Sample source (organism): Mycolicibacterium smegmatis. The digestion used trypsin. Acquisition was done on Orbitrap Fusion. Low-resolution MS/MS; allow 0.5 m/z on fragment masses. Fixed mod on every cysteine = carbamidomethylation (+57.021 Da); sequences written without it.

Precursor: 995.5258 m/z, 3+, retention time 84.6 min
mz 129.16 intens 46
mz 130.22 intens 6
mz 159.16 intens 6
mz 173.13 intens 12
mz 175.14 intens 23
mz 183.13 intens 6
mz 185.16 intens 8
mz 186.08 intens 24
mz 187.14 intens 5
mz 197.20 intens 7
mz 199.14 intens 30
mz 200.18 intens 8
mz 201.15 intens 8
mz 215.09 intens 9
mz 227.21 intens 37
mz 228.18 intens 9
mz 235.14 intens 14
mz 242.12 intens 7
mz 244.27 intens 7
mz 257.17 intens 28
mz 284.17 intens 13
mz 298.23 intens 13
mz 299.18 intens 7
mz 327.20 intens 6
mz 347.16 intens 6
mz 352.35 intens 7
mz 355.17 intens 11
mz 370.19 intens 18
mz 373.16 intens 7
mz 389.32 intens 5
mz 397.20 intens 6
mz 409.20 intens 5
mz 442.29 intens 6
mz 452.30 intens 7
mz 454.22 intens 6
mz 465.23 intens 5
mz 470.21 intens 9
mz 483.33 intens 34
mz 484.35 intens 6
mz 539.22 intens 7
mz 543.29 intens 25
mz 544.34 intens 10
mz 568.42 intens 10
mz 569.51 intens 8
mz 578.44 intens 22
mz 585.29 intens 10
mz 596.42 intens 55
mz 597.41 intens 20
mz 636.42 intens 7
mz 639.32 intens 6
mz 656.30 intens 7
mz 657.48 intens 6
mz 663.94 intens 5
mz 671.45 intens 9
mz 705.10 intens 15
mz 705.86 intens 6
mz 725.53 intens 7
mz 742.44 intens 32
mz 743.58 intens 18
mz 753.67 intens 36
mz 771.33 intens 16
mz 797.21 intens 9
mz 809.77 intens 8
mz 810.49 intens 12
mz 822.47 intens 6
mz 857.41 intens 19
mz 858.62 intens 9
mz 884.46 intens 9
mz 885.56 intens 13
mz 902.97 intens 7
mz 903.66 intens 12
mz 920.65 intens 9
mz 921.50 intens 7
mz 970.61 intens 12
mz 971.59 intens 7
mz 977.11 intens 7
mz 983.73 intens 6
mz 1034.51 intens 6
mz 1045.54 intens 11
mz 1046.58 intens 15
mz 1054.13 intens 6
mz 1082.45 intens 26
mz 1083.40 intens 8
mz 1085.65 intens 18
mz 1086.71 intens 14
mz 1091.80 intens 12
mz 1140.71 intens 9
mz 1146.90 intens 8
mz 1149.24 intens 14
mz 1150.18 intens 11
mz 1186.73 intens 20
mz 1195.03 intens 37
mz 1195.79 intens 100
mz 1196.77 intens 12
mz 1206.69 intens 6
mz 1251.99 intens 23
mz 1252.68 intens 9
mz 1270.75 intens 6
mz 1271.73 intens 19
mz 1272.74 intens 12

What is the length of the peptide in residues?
27 residues long.

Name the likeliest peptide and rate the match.
* LLAGKLPEGWDADLPHWDLDAKPVATR (99%)

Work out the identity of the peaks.
b6 (596.42) | b2 (227.21) | y21(2+) (1195.03) | y13(2+) (753.67) | b5 (483.33) | y7 (742.44) | a2 (199.14) | y19(2+) (1082.45) | y5 (543.29) | y22(2+) (1251.99) | y1 (175.14) | b6-18 (578.44) | b6 M+1 (597.41) | y11 (1271.73) | y8 or b16(2+) (857.41) | y7 M+1 (743.58) | y10 (1085.65) | y12(2+) (705.10) | y10 M+1 (1086.71) | b3 (298.23) | y11 M+1 (1272.74) | y9 (970.61) | b4 (355.17) | a6 (568.42) | y5 M+1 (544.34) | y6 (671.45) | y21(3+) (797.21) | y20(2+) (1146.90) | y16(2+) (902.97) | y11(2+) (636.42) | y7-17 (725.53) | y9 M+1 (971.59) | b5 M+1 (484.35) | imm. W (159.16) | b8 (822.47)

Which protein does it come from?
Transketolase (tkt, A0QWY0), residues 352 to 378.

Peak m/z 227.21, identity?
The peak at m/z 227.21 is the ion b2, which here means the first 2 residues (LL), charge 1+.

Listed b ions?
b2, b3, b4, b5, b6 and b8.

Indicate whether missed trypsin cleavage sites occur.
1 missed: after K5.